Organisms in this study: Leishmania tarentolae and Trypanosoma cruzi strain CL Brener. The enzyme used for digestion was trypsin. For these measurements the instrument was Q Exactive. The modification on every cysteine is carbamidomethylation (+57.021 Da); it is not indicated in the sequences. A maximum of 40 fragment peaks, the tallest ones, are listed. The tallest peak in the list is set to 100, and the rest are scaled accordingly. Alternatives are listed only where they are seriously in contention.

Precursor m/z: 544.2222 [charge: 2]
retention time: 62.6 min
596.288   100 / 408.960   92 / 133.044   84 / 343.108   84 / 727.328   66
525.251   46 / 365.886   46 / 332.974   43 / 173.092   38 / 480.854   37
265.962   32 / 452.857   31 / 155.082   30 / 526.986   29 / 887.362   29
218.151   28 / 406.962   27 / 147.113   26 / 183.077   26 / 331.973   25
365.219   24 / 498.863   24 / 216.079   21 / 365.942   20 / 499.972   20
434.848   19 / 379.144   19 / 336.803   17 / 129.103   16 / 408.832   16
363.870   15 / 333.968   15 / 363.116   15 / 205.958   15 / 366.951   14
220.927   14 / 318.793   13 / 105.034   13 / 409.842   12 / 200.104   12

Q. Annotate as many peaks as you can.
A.
- 147.113: y(1) +K
- 218.151: y(2) +A
- 365.219: y(3) +F
- 525.251: y(4) +C
- 596.288: y(5) +A
- 727.328: y(6) +M
- 887.362: y(7) +C
- 129.103: y(1)-H2O
- 183.077: b(2)-H2O
- 343.108: b(3)-H2O
- 173.092: a(2)
- 363.116: ACM internal
- 379.144: ACF internal
- 133.044: imm. C(cam)

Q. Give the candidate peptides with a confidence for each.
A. EACMACFAK, 0.99

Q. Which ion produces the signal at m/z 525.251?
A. m/z 525.251 = y(4); the last 4 residues (CFAK), charge 1+.

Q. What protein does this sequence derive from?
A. Dihydrolipoyl dehydrogenase (Tc00.1047053507089.270, Q4DWL8, Trypanosoma cruzi), residues 465 to 473; number of other genes with the same peptide: 1.

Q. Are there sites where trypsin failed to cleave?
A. No, none.